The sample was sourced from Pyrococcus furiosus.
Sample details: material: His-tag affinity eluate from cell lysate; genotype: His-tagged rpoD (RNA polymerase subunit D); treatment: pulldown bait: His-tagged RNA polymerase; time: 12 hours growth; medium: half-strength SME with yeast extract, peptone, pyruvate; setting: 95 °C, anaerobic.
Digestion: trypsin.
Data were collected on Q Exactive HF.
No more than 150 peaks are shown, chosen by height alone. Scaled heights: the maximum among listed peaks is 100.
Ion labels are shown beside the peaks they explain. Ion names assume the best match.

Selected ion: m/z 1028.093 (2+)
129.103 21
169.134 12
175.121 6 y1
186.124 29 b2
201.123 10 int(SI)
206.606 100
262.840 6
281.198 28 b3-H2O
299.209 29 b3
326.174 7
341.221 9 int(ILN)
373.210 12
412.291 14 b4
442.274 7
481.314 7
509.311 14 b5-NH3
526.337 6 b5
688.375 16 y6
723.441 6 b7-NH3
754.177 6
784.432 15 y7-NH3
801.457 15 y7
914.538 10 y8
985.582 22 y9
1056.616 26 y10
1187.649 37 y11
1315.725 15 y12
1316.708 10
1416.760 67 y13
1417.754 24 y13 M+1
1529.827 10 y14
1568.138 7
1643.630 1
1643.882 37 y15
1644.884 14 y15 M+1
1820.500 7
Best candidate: GKILNITQMAALLGQQSIR, 99%
Modifications: none
Calculated mass: 2054.1670 Da
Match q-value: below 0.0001
Stretches of unproven order: G1-K2, G14-I18